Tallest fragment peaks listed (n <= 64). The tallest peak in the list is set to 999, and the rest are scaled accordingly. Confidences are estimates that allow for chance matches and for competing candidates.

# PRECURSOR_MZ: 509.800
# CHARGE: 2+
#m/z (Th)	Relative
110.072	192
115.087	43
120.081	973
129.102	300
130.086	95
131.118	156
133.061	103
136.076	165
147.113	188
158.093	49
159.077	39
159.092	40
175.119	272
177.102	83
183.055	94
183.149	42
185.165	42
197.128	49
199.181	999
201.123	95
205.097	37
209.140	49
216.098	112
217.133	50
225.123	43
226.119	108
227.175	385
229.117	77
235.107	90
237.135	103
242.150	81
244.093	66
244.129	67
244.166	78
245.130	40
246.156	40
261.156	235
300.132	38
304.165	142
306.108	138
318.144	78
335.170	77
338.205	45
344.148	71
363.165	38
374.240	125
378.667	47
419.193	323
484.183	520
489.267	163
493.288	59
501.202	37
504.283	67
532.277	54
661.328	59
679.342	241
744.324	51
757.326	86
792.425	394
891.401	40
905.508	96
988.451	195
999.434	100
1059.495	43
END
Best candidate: ILLPYGSQK
P(correct): 75%
Peak identities:
  199.181 a2
  792.425 y7
  227.175 b2
  129.102 y1-H2O
  679.342 y6
  147.113 y1
  136.076 Imm-Y
  905.508 y8
  130.086 y1-NH3
  318.144 int PYG
  661.328 y6-H2O

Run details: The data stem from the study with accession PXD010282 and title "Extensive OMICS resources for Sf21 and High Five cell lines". Organisms in this study: Spodoptera frugiperda and Trichoplusia ni. Recorded for this sample: strain: Sf21; material: cells; extract: tryptic peptides, high pH reversed-phase prefractionated; method: MaxQuant Andromeda peak list, HCD FTMS. For digestion, trypsin was used. Processing: isotope clusters collapsed and converted to charge 1; other peaks left as measured.